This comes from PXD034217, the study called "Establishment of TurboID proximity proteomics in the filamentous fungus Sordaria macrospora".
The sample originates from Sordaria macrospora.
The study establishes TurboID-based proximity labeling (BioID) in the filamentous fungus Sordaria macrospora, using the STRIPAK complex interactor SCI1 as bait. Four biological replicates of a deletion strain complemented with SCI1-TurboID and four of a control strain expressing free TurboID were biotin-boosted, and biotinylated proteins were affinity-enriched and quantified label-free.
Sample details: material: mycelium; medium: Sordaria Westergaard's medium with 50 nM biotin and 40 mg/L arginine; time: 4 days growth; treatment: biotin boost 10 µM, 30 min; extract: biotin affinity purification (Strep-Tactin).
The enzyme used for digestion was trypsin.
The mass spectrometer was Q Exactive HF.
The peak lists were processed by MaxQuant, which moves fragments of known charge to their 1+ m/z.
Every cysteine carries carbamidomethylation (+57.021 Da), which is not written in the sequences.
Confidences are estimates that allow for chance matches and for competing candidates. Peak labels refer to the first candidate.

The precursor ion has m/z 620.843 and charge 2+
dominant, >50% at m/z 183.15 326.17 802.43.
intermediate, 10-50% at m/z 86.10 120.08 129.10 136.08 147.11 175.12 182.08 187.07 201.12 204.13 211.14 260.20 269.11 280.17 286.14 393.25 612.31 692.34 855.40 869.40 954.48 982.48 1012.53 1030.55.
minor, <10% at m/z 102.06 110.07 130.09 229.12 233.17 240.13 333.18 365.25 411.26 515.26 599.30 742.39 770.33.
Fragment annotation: 147.11 y1 +K; 204.13 y2 +G; 333.18 y3 +E; 1030.55 y10; 211.14 b2 +PI; 411.26 b4 +SI; 129.10 y1-H2O; 130.09 y1-NH3; 1012.53 y10-H2O; 280.17 b3-H2O; 393.25 b4-H2O; 183.15 a2; 187.07 int. AS[+27.9949]; 201.12 int. IS; 229.12 int. S[+27.9949]L; 86.10 immonium L/I; 102.06 immonium E
Interpretation: PISIPTAS[+27.9949]LEGK, 35% / PIS[+27.9949]IPTASLEGK, 25% / PISIPT[+27.9949]ASLEGK, 25%
The peaks do not settle the modification site.